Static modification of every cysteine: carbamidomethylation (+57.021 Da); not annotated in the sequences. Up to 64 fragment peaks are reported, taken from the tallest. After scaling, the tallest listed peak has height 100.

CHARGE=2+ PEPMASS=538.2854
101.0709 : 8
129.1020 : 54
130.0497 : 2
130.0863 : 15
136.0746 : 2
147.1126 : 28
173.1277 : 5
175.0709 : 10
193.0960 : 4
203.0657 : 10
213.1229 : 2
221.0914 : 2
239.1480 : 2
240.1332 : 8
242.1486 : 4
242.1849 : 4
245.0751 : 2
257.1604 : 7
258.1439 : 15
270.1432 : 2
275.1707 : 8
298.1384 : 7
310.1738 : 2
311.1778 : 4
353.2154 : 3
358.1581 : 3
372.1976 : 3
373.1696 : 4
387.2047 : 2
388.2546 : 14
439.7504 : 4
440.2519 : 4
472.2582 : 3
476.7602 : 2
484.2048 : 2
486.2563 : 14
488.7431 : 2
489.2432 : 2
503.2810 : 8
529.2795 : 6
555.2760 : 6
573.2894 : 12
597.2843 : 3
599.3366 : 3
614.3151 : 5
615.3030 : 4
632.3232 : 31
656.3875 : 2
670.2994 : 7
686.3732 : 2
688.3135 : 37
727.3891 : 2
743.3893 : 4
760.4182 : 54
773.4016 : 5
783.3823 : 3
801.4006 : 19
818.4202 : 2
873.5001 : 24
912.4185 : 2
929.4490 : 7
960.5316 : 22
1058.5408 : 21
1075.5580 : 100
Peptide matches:
  DSLKEDIQK	uncertain
  DSLKEDLQK	uncertain
Mass alone cannot separate the I and L versions.
Observed mass: 1074.556 Da
Annotation (best match):
101.0709 : 8 "imm(Q)"
129.1020 : 54 "y1-H2O"
130.0497 : 2 "?"
130.0863 : 15 "y1-NH3"
136.0746 : 2 "?"
147.1126 : 28 "y1"
173.1277 : 5 "?"
175.0709 : 10 "a2"
193.0960 : 4 "?"
203.0657 : 10 "b2"
213.1229 : 2 "?"
221.0914 : 2 "?"
239.1480 : 2 "?"
240.1332 : 8 "?"
242.1486 : 4 "int IQ"
242.1849 : 4 "int LK"
245.0751 : 2 "int ED"
257.1604 : 7 "y2-H2O"
258.1439 : 15 "y2-NH3"
270.1432 : 2 "?"
275.1707 : 8 "y2"
298.1384 : 7 "b3-H2O"
310.1738 : 2 "?"
311.1778 : 4 "?"
353.2154 : 3 "?"
358.1581 : 3 "int EDI"
372.1976 : 3 "y6-NH3++"
373.1696 : 4 "int KED"
387.2047 : 2 "?"
388.2546 : 14 "y3"
439.7504 : 4 "?"
440.2519 : 4 "?"
472.2582 : 3 "y8-NH3++"
476.7602 : 2 "?"
484.2048 : 2 "?"
486.2563 : 14 "y4-NH3"
488.7431 : 2 "?"
489.2432 : 2 "?"
503.2810 : 8 "y4"
529.2795 : 6 "p-H2O++"
555.2760 : 6 "b5-H2O"
573.2894 : 12 "b5"
597.2843 : 3 "?"
599.3366 : 3 "?"
614.3151 : 5 "y5-H2O"
615.3030 : 4 "y5-NH3"
632.3232 : 31 "y5"
656.3875 : 2 "?"
670.2994 : 7 "b6-H2O"
686.3732 : 2 "?"
688.3135 : 37 "b6"
727.3891 : 2 "?"
743.3893 : 4 "y6-NH3"
760.4182 : 54 "y6"
773.4016 : 5 "a7"
783.3823 : 3 "b7-H2O"
801.4006 : 19 "b7"
818.4202 : 2 "?"
873.5001 : 24 "y7"
912.4185 : 2 "?"
929.4490 : 7 "b8"
960.5316 : 22 "y8"
1058.5408 : 21 "?"
1075.5580 : 100 "p"

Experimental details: The sample: material: cells. Cleavage enzyme: trypsin. The peptides were measured on Orbitrap Fusion Lumos.